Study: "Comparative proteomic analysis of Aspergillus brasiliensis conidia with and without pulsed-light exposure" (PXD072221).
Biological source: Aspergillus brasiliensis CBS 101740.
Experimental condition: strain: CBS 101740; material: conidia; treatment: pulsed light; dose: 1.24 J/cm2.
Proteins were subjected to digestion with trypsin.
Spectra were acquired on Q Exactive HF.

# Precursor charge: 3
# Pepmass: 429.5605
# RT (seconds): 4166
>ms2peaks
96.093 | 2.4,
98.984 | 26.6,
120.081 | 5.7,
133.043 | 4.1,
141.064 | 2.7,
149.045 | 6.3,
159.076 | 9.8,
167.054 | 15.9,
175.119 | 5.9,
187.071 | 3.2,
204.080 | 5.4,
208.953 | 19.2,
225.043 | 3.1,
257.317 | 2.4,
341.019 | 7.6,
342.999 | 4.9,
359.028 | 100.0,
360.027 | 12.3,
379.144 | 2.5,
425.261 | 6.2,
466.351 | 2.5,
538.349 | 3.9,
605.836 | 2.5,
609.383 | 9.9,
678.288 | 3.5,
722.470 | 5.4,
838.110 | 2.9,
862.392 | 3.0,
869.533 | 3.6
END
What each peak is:
175.119: y1
425.261: y3
538.349: y4
609.383: y5
722.470: y6
869.533: y7
187.071: b2
678.288: b6
159.076: a2
379.144: internal C(+57.02)AF
120.081: F immonium
133.043: C(cam) immonium
Suggested sequence: DAC(+57.02)AFLAILHR
Confidence: 0.99
Modifications: carbamidomethylation on C3 | Elemental formula: C57H91N17O15S | Precursor mass error: -0.4 ppm | Cleavages seen: 7 of 10 | Taxon: Aspergillus brasiliensis | Observed mass: 1285.660 Da